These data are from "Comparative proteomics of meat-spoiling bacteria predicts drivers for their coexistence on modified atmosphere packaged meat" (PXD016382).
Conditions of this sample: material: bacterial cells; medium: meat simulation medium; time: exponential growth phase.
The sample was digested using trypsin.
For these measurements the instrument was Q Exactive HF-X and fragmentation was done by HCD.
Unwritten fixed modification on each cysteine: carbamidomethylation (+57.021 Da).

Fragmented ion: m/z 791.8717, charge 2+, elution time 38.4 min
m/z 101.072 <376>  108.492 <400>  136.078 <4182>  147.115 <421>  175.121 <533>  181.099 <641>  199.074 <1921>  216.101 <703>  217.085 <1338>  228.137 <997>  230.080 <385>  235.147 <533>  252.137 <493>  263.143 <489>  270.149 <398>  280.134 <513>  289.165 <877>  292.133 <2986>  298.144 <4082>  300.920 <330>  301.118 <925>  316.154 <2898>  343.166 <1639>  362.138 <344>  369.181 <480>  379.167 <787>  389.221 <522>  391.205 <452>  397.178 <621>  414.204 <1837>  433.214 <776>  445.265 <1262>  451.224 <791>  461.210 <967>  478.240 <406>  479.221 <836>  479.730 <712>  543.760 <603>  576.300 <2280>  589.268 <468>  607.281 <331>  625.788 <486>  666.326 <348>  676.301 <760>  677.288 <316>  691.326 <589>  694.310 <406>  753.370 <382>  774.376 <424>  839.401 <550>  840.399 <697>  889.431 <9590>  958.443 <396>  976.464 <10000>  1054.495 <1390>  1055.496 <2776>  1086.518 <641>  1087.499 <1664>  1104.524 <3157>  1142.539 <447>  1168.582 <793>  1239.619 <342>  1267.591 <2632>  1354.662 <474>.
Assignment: ESVYQSPTDMGVNR
Confidence: very strong, 99%
Chemical formula: C65H103N19O25S; Mass error: +12.3 ppm; Matched intensity: 73%; Bonds covered: 9 of 13; Species: Carnobacterium maltaromaticum; Precursor neutral mass: 1581.729 Da; Stretches of unproven order: E1-S2, P7-T8, M10-V12
Fragment assignments: 976.464 = y_9, 889.431 = y_8, 136.078 = imm. Y, 298.144 = b_3-H2O, 1104.524 = y_10, 292.133 = internal-YQ, 316.154 = b_3, 1267.591 = y_11, 576.300 = y_5, 199.074 = b_2-H2O, 1087.499 = y_10-NH3, 217.085 = b_2, 461.210 = b_4-H2O, 289.165 = y_2, 479.221 = b_4, 451.224 = a_4, 379.167 = internal-YQS, 676.301 = b_6-H2O, 479.730 = y_9-H2O++, 216.101 = internal-QS, 1086.518 = y_10-H2O, 543.760 = y_10-H2O++, 691.326 = y_6, 175.121 = y_1, 235.147 = internal-VY-CO, 263.143 = internal-VY, 625.788 = y_11-NH3++, 589.268 = b_5-H2O, 391.205 = internal-VYQ, 694.310 = b_6, 101.072 = imm. Q, 607.281 = b_5, 677.288 = b_6-NH3
Probably mixed in: LNDAISQSSFENQK (2+, m/z 790.89): 147.115 = y_1, 228.137 = b_2, 343.166 = b_3, 389.221 = y_3, 414.204 = b_4, 839.401 = y_7, 1054.495 = y_9